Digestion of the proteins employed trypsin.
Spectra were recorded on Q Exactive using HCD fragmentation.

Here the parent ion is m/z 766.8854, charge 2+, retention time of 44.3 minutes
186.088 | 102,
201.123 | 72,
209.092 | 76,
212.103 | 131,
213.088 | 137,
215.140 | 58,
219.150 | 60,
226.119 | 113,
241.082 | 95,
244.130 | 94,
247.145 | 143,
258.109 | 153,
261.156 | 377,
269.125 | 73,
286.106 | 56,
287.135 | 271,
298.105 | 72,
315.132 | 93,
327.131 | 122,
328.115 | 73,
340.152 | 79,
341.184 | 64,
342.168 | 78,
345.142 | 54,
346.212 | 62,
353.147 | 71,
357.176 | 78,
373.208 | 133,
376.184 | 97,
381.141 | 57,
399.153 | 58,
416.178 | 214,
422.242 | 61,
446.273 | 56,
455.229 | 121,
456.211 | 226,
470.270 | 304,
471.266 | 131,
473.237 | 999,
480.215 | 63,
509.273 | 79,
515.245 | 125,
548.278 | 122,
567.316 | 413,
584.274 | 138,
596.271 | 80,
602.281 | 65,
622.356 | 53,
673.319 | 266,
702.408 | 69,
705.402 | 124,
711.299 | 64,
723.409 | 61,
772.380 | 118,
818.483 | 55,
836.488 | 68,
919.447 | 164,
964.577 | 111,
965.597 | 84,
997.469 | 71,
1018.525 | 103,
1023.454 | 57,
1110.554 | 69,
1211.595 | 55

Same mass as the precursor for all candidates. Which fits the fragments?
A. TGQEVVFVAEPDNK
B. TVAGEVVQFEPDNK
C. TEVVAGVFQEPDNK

It's A: TGQEVVFVAEPDNK.

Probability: 99%
Annotated peaks: 186.088 -> internal GQ | 213.088 -> internal PD | 219.150 -> internal VF-CO | 244.130 -> y2-NH3+ | 247.145 -> internal VF | 258.109 -> internal QE | 261.156 -> y2+ | 269.125 -> b3-H2O+ | 287.135 -> b3+ | 315.132 -> internal GQE | 327.131 -> internal PDN | 346.212 -> internal VVF | 357.176 -> internal QEV | 376.184 -> y3+ | 399.153 -> b4-NH3+ | 416.178 -> b4+ | 455.229 -> y4-H2O+ | 456.211 -> y4-NH3+ | 473.237 -> y4+ | 515.245 -> b5+ | 584.274 -> y5-H2O+ | 602.281 -> y5+ | 673.319 -> y6+ | 772.380 -> y7+ | 919.447 -> y8+ | 1018.525 -> y9+